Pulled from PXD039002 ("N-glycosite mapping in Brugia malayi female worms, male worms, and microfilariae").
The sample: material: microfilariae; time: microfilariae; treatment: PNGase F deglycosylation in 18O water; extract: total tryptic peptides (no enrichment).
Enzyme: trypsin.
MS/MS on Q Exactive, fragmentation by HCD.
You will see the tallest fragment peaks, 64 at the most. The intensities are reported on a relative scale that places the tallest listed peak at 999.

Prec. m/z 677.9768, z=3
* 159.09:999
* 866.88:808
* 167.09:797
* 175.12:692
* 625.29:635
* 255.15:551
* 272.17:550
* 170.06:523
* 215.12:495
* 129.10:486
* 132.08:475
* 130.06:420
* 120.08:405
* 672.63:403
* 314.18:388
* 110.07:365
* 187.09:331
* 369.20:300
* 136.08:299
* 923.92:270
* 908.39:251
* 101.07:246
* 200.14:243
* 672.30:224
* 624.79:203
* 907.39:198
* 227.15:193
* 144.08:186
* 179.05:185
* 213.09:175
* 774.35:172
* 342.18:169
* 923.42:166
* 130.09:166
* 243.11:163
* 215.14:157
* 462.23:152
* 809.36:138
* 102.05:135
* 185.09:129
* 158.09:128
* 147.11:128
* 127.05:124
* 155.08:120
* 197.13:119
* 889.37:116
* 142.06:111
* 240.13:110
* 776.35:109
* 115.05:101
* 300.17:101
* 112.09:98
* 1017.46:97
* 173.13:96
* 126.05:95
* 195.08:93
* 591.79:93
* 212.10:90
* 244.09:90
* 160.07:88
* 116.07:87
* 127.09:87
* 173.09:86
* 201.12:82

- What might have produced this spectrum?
  WLDGNQTAEKDEFEH[+57.0215]R (confidence 0.90)

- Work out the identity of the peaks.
  m/z 101.07: imm. Q
m/z 102.05: imm. E
m/z 110.07: imm. H
m/z 112.09: imm. R-NH3
m/z 120.08: imm. F
m/z 158.09: y1-NH3
m/z 159.09: imm. W
m/z 175.12: y1
m/z 272.17: a2
m/z 300.17: b2
m/z 369.20: y2
m/z 672.30: precursor-NH3+++
m/z 672.63: precursor-NH3+++ isotope
m/z 774.35: y5
m/z 809.36: y13++
m/z 866.88: y14++
m/z 889.37: y6
m/z 923.42: y15++
m/z 923.92: y15++ isotope
m/z 1017.46: y7

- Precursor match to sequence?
  Calc. m/z 677.9767, error +0.2 ppm.

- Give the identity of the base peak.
  Peak at m/z 159.09, assigned imm. W: the immonium ion of tryptophan.